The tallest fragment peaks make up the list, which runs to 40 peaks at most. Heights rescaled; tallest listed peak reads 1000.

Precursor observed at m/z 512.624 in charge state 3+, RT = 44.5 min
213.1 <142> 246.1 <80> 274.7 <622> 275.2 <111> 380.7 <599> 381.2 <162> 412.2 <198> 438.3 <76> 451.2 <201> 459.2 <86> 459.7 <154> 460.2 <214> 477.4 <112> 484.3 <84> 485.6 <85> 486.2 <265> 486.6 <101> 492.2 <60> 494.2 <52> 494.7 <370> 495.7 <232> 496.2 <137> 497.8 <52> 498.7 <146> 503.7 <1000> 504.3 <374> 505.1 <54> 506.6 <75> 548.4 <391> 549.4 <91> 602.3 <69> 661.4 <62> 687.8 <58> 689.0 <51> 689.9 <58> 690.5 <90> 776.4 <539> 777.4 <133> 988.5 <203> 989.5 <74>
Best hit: (tmtpro)-ATPSDPDPK(tmtpro) (prob. 0.99)
Modifications: a TMTpro tag on the N-terminus and a TMTpro tag on K9
Calculated monoisotopic mass: 1534.8488 Da
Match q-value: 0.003
Protein match: Tricorn protease homolog (KY5_2665c, A0A291Q885)
Location: 601-609
Measured neutral mass: 1534.850 Da
Matched peaks:
213.1 <142>(?) 246.1 <80>(?) 274.7 <622>(y2 2+) 275.2 <111>(?) 380.7 <599>(y4 2+) 381.2 <162>(?) 412.2 <198>(?) 438.3 <76>(y5 2+) 451.2 <201>(y1) 459.2 <86>(?) 459.7 <154>(?) 460.2 <214>(?) 477.4 <112>(b2) 484.3 <84>(?) 485.6 <85>(?) 486.2 <265>(?) 486.6 <101>(?) 492.2 <60>(?) 494.2 <52>(?) 494.7 <370>(b7 2+) 495.7 <232>(?) 496.2 <137>(?) 497.8 <52>(?) 498.7 <146>(?) 503.7 <1000>(?) 504.3 <374>(?) 505.1 <54>(?) 506.6 <75>(parent-H2O 3+) 548.4 <391>(y2) 549.4 <91>(y2 M+1) 602.3 <69>(?) 661.4 <62>(b4) 687.8 <58>(?) 689.0 <51>(?) 689.9 <58>(?) 690.5 <90>(?) 776.4 <539>(b5) 777.4 <133>(b5 M+1) 988.5 <203>(b7) 989.5 <74>(b7 M+1)

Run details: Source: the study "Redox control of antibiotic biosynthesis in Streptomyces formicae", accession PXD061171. Species sampled: Streptomyces formicae. Sample conditions: material: whole-cell biomass; medium: SFM agar; time: 5 days growth. Enzyme used for proteolysis: trypsin. The instrument in this experiment was Orbitrap Eclipse; ions were fragmented by CID. Fragment masses are of low resolution, good to about 0.5 m/z.